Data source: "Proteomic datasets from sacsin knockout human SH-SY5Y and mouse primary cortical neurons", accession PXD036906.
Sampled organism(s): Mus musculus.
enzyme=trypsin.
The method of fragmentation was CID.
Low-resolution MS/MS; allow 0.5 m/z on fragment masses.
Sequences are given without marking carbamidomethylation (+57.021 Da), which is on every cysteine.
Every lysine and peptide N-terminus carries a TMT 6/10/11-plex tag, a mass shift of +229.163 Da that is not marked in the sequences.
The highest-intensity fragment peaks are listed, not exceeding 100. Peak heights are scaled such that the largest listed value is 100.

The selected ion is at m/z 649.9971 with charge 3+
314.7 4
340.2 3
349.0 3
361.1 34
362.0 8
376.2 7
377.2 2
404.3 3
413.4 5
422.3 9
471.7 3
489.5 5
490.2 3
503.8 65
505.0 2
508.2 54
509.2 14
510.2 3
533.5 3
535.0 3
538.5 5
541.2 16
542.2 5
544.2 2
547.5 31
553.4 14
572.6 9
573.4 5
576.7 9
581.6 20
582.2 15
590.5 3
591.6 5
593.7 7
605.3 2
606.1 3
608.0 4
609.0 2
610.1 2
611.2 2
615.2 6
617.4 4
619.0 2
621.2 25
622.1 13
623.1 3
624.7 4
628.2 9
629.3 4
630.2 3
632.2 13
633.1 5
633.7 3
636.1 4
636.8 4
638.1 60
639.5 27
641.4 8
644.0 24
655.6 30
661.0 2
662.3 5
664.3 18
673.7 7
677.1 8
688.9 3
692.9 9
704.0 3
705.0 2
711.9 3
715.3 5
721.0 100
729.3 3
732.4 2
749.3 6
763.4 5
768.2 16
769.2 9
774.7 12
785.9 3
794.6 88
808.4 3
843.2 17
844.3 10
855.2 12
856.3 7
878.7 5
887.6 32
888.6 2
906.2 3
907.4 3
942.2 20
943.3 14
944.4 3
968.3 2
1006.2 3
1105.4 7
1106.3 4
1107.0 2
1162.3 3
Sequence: DPVSSQYSSFLFWR
Reliability: 99%
Modified residues: only the fixed ones
Molecular formula: C89[13C]4H131N20[15N]O25
Precursor error: -1.8 ppm
Explained intensity: 64%
Bonds covered: 11 of 13
Protein: Protein AF1q (Mllt11, P97783)
Organism: Mus musculus
Residues whose order the peaks leave open: D1-V3
Fragment annotation:
361.1 y2
362.0 y2 isotope
422.3 b6++
503.8 b7++
508.2 y3
509.2 y3 isotope
541.2 b3
542.2 b3 isotope
547.5 b8++
553.4 y8++
581.6 b9-H2O++
621.2 y4
622.1 y4 isotope
628.2 b4
629.3 b4 isotope
644.0 parent-H2O+++
664.3 b10++
715.3 b5
721.0 b11++
768.2 y5
769.2 y5 isotope
794.6 b12++
843.2 b6
844.3 b6 isotope
855.2 y6
856.3 y6 isotope
887.6 b13++
942.2 y7
943.3 y7 isotope
1006.2 b7
1105.4 y8
1106.3 y8 isotope